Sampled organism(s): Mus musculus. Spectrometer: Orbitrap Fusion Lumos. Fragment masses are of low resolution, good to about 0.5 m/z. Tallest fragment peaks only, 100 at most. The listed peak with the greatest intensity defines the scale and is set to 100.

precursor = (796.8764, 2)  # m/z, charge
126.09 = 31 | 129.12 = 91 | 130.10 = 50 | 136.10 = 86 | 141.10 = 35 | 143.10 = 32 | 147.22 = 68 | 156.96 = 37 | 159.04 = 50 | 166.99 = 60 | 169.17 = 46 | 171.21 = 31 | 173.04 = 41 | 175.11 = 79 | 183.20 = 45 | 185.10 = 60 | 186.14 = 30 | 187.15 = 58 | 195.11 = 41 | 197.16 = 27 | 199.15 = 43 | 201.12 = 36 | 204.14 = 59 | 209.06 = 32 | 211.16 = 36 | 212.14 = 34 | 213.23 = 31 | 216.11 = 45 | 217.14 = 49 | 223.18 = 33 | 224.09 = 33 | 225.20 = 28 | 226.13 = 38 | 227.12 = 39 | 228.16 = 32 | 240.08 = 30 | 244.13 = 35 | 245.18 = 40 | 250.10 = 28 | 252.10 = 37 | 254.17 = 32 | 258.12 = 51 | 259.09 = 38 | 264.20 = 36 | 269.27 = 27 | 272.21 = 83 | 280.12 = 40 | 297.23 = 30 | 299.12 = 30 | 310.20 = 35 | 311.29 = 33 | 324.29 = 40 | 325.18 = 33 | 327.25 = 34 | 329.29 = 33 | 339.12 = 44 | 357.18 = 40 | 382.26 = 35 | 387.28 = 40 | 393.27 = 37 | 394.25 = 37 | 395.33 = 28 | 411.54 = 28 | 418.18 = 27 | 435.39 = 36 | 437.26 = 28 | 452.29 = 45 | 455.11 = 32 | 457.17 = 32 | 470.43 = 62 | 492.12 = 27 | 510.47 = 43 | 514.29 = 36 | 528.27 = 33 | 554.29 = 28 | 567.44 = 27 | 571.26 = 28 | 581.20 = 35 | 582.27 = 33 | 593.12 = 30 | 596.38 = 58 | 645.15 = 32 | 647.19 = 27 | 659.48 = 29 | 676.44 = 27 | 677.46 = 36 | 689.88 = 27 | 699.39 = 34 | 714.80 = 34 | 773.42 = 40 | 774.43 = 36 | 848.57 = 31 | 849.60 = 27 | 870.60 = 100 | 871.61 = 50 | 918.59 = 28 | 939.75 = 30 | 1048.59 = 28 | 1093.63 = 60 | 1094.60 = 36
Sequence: AGSVSPGS[+79.9663]PPYLQPR
Reliability: 0.85
Alternatives: AGSVS[+79.9663]PGSPPYLQPR (0.15)
The fragments leave the site open.
Calculated mass: 1591.7396 Da
Share of listed intensity explained: 19%
Precursor neutral mass: 1591.738 Da
Residues whose order the peaks leave open: A1-G2, V4-S8, Y11-Q13
Annotated peaks under the best match: 870.60 -> y(7) | 129.12 -> b(2) | 136.10 -> Y immonium | 272.21 -> y(2) | 175.11 -> y(1) | 1093.63 -> y(10)-H3PO4 | 871.61 -> y(7) 13C | 216.11 -> b(3) | 773.42 -> y(6) | 382.26 -> y(3)-H2O | 254.17 -> y(2)-H2O | 297.23 -> b(4)-H2O | 676.44 -> y(5)